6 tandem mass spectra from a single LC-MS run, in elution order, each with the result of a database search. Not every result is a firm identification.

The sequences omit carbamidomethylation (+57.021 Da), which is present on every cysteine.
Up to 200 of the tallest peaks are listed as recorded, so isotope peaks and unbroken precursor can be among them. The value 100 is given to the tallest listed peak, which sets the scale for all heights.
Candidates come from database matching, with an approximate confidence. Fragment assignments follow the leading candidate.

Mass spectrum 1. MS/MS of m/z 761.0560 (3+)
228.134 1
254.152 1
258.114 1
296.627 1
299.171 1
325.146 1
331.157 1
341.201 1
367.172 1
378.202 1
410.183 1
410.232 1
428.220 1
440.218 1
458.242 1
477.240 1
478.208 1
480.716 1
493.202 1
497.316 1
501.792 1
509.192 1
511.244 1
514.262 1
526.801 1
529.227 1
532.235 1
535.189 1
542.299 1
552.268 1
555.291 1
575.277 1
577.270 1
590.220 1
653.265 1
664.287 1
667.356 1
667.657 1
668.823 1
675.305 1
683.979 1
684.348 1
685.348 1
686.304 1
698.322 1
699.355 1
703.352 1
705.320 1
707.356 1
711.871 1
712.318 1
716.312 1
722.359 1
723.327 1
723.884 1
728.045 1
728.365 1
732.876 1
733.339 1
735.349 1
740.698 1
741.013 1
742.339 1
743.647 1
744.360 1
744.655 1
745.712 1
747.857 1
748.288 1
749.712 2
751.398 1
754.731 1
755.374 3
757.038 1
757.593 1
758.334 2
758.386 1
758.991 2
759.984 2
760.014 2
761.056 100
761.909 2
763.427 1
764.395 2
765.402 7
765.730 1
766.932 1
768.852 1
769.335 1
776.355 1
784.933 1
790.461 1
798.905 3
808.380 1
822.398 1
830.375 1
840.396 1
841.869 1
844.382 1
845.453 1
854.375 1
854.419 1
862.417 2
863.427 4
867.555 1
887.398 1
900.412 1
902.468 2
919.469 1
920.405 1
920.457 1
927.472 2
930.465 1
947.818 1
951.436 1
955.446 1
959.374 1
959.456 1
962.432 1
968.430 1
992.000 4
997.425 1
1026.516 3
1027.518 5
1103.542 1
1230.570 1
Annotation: 477.240 (y4), 1230.570 (y12), 798.905 (y15^2+ +PIR), 863.427 (y16^2+ +E), 927.472 (y17^2+ +K), 992.000 (y18^2+ +E), 1027.518 (y19^2+ +A), 228.134 (b2 +VQ), 299.171 (b3 +A), 428.220 (b4 +E), 685.348 (b6 +KE), 845.453 (b16^2+), 854.419 (y16-H2O^2+), 764.395 (b7-H2O), 755.374 (p-NH3^3+), 761.056 (p^3+)
Interpretation: VQAEKEPIRPTAPGTNDNTSR 90%
Mods: none; Molecular formula: C94H157N31O35

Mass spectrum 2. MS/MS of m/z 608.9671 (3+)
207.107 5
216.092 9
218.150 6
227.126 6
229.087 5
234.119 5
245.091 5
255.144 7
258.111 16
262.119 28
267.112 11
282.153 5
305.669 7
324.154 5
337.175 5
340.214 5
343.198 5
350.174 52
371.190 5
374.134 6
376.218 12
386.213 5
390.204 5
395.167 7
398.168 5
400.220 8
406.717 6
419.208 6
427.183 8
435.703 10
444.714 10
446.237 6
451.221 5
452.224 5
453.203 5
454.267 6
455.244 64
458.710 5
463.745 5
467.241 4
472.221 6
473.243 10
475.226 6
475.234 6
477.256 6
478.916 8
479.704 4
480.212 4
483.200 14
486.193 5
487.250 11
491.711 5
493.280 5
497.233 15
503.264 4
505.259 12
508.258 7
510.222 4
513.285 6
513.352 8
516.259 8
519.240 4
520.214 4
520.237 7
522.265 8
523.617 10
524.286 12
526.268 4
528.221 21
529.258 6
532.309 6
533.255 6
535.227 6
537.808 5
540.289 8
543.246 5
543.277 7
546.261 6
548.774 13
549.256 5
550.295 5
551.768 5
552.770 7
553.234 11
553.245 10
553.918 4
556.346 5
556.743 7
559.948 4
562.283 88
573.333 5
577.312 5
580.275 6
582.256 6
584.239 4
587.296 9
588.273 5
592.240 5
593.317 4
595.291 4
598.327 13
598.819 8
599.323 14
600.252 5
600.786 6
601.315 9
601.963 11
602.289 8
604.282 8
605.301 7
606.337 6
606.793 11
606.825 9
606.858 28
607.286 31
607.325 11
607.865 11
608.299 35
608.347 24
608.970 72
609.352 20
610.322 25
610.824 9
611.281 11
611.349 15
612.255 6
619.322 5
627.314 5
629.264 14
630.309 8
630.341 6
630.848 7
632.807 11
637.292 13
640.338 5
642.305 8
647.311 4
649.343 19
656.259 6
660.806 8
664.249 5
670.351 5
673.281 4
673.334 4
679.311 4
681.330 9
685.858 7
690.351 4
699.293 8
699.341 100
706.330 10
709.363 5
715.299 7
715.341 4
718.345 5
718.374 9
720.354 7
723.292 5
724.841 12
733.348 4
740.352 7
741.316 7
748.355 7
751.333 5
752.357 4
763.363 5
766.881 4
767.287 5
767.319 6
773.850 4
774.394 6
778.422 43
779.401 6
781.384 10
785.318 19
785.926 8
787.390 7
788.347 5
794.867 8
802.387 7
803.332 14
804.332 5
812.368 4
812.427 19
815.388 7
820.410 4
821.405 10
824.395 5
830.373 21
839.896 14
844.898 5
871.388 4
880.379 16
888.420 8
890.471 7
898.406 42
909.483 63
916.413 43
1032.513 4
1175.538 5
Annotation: 218.150 (y2 +AK), 376.218 (y4 +AS), 505.259 (y5 +E), 562.283 (y6 +G), 699.341 (y7 +H), 350.174 (y7^2+), 812.427 (y8 +I), 406.717 (y8^2+), 909.483 (y9 +P), 455.244 (y9^2+), 598.819 (y12^2+ +SSL), 649.343 (y13^2+ +T), 478.916 (y14^3+ +H), 559.948 (y16^3+ +NE), 262.119 (b2 +FN), 528.221 (b4 +EH), 629.264 (b5 +T), 803.332 (b7 +SS), 916.413 (b8 +L), 458.710 (b8^2+), 839.896 (b16^2+), 487.250 (y5-H2O), 681.330 (y7-H2O), 446.237 (y9-H2O^2+), 640.338 (y13-H2O^2+), 709.363 (y14-NH3^2+), 245.091 (b2-NH3), 374.134 (b3-NH3), 785.318 (b7-H2O), 898.406 (b8-H2O), 888.420 (a8), 608.970 (p^3+), 258.111 (int. GEA), 267.112 (int. EH), 395.167 (int. HGEA), 605.301 (int. PIHGEA), 804.332 (b7 isotope)
Interpretation: FNEHTSSLPIHGEASAK 99%
Mods: none; Molecular formula: C79H121N23O27

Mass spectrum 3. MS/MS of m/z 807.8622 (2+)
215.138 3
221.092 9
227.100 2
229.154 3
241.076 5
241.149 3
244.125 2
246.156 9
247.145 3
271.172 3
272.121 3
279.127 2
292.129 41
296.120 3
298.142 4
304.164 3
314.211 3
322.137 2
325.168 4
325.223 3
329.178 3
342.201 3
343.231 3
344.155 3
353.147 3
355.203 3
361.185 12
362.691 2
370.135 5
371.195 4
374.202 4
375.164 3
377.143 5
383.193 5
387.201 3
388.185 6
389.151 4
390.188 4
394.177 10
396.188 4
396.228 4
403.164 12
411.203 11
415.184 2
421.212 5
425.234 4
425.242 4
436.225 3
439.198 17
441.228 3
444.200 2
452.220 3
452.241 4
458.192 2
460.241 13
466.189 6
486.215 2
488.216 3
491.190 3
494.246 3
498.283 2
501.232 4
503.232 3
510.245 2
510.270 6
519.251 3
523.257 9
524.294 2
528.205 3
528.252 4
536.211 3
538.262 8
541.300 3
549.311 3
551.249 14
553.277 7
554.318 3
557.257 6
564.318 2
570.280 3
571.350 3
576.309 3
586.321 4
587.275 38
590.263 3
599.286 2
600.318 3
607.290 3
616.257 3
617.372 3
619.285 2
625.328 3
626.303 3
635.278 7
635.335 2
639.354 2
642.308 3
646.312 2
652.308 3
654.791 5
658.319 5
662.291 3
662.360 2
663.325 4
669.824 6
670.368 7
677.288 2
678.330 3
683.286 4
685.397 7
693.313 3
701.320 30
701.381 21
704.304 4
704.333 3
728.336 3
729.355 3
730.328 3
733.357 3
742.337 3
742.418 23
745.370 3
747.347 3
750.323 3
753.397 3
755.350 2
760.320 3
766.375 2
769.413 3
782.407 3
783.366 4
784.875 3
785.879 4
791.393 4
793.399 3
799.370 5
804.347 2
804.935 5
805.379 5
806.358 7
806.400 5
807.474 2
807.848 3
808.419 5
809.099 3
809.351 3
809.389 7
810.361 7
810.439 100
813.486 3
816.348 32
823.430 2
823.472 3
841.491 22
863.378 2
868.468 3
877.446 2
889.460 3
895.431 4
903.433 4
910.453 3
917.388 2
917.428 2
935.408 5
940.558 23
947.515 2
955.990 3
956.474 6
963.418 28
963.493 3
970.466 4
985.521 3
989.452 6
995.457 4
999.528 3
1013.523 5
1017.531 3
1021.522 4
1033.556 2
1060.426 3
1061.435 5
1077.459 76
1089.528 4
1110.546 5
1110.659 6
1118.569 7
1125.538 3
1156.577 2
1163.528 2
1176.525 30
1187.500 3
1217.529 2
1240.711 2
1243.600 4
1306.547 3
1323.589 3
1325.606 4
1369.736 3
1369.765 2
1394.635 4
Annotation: 246.156 (y2 +AR), 361.185 (y3 +D), 587.275 (y5 +PE), 701.320 (y6 +N), 816.348 (y7 +D), 963.418 (y8 +F), 1077.459 (y9 +N), 1176.525 (y10 +V), 1323.589 (y11 +F), 1394.635 (y12 +A), 221.092 (b2 +GY), 292.129 (b3 +A), 439.198 (b4 +F), 538.262 (b5 +V), 652.308 (b6 +N), 799.370 (b7 +F), 344.155 (y3-NH3), 1060.426 (y9-NH3), 635.278 (b6-NH3), 411.203 (a4), 510.270 (a5), 377.143 (int. NFD), 491.190 (int. NFDN)
Interpretation: GYAFVNFDNPEDAR 99%
Mods: none; Molecular formula: C72H99N19O24

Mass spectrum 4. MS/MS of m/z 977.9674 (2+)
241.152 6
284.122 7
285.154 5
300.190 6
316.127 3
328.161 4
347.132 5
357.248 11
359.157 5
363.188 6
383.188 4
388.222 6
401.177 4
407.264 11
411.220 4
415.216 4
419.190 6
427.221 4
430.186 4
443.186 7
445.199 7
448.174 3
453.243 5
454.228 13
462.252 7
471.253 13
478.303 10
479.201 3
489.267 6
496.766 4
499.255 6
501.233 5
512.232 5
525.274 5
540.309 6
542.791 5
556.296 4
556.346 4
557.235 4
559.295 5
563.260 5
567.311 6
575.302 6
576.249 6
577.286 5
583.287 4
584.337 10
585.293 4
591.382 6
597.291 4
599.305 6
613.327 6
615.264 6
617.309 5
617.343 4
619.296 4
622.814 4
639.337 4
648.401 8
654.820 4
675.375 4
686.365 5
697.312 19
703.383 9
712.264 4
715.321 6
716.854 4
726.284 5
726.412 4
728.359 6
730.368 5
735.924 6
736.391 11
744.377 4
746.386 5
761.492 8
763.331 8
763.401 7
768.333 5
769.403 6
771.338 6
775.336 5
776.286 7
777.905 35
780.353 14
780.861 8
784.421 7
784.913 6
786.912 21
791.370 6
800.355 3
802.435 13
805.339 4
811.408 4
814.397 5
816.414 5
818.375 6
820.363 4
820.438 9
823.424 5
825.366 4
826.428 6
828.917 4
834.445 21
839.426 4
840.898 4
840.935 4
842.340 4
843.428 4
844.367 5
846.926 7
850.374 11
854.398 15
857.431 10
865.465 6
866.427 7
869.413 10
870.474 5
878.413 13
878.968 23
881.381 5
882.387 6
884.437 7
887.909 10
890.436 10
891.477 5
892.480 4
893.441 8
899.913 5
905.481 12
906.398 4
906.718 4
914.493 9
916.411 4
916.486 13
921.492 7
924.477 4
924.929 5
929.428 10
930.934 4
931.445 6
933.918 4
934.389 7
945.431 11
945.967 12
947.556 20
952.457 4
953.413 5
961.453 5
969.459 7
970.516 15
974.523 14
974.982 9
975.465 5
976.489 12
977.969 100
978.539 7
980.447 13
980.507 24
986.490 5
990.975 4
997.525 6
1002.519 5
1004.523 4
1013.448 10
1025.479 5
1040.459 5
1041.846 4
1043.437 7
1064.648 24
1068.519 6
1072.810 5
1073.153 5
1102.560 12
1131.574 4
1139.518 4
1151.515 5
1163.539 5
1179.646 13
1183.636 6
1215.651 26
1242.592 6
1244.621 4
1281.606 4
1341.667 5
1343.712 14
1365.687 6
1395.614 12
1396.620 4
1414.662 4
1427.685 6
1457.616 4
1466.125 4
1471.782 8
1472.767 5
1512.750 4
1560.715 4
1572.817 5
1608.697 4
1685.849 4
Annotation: 407.264 (y3 +FIK), 478.303 (y4 +A), 591.382 (y5 +L), 648.401 (y6 +G), 761.492 (y7 +L), 947.556 (y9 +GE), 1179.646 (y11 +TM), 1365.687 (y13 +GE), 1512.750 (y14 +M(+15.99)), 814.397 (y15^2+ +D), 878.413 (y16^2+ +Q), 328.161 (b3 +AQQ), 443.186 (b4 +D), 776.286 (b7 +M(+15.99)GE), 869.413 (y16-H2O^2+), 933.918 (y17-NH3^2+), 945.967 (p-CH4SO^2+), 969.459 (p-NH3^2+), 977.969 (p^2+)
Interpretation: AQQDM(+15.99)GETMGELGLAFIK 90%
Mods: oxidation on M5; Molecular formula: C83H135N21O29S2

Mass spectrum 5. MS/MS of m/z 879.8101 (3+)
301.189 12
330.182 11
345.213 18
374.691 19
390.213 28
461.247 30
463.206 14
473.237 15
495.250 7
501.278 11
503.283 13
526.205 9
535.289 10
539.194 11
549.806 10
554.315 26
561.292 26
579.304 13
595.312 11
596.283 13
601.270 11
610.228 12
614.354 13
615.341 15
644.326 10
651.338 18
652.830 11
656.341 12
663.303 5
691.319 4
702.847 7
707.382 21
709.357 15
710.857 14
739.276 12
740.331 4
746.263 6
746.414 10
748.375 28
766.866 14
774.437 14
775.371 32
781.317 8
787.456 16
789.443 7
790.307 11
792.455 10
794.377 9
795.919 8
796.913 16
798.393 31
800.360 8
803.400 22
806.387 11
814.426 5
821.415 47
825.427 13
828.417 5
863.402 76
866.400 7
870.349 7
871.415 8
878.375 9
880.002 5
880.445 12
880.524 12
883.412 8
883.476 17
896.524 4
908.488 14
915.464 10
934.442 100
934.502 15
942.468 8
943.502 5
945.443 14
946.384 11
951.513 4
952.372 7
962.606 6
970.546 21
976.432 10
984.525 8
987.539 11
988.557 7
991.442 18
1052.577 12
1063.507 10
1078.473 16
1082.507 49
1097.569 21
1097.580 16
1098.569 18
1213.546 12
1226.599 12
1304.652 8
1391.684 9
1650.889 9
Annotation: 301.189 (y3 +GPK), 535.289 (y5 +SF), 707.382 (y7 +TA), 821.415 (y8 +N), 934.502 (y9 +L), 1097.569 (y10 +Y), 1226.599 (y11 +E), 1650.889 (y15), 987.539 (b9), 803.400 (y8-H2O), 970.546 (b9-NH3), 1098.569 (y10 isotope)
Interpretation: SLLPFTQSIPLTIEYLNTASFGPK 90%
Mods: none; Molecular formula: C124H193N27O36

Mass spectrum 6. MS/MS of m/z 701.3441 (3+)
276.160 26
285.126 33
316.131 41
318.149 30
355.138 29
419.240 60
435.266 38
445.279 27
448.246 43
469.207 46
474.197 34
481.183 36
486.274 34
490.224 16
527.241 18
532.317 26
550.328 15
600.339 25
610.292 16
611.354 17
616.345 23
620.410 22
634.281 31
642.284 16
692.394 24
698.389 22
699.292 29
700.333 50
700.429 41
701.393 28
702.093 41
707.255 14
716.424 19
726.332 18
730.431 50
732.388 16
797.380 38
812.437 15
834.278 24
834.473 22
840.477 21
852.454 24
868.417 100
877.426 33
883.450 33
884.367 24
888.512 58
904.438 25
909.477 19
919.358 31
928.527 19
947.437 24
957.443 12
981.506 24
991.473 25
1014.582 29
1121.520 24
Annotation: 797.380 (y7), 868.417 (y8 +A), 981.506 (y9 +L), 1121.520 (b10)
Interpretation: MFVTDDDLALLADSFPGFK 60%

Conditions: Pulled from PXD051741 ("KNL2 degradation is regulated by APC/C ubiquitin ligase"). Sample source (organism): Arabidopsis thaliana. Sample details: extract: IgG bead affinity purification, in-gel tryptic digest. Proteolytic enzyme: trypsin. Acquisition was done on maXis.